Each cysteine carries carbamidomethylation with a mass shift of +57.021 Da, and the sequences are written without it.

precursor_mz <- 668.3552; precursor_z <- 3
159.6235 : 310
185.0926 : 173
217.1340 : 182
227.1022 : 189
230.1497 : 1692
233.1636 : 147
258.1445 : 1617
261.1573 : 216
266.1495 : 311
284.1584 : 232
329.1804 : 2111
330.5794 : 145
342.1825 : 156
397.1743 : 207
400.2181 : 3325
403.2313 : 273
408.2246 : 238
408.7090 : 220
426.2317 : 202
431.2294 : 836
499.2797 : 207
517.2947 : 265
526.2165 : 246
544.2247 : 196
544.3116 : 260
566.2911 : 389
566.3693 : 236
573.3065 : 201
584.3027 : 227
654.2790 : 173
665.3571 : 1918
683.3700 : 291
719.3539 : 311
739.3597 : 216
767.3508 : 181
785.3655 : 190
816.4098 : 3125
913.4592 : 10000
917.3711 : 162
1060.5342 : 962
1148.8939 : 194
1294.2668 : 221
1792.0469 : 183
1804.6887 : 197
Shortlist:
* GTVAAPSVFIFPPSDEQLK: high
Mods: none
Error: +1.3 ppm
Share of listed intensity explained: 88%
Bond coverage: 10 of 18
Species: Homo sapiens
Observed mass: 2002.044 Da
Order not fixed by the main ion series: G1-V3, P6-S7, F9-I10, S14-D15, E16-K19
Fragment matches: PS internal 185.09 | a3+ 230.15 | FI-CO internal 233.16 | b3+ 258.14 | FI internal 261.16 | PSV-H2O internal 266.15 | PSV internal 284.16 | b4+ 329.18 | FPP internal 342.18 | b5+ 400.22 | FIF internal 408.22 | y7++ 408.71 | PSVF internal 431.23 | y4-H2O+ 499.28 | y4+ 517.29 | PPSDE internal 526.22 | PSVFI internal 544.31 | b7-H2O+ 566.29 | b7+ 584.30 | b8-H2O+ 665.36 | b8+ 683.37 | y6+ 719.35 | y7+ 816.41 | y8+ 913.46 | y9+ 1060.53

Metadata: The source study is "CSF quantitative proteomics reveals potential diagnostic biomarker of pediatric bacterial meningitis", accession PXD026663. Sample organism: Homo sapiens. The sample: material: cerebrospinal fluid. Proteolytic enzyme: trypsin. Mass spectrometer used: Q Exactive. Charge deconvolution was applied to those fragments whose charge was readable.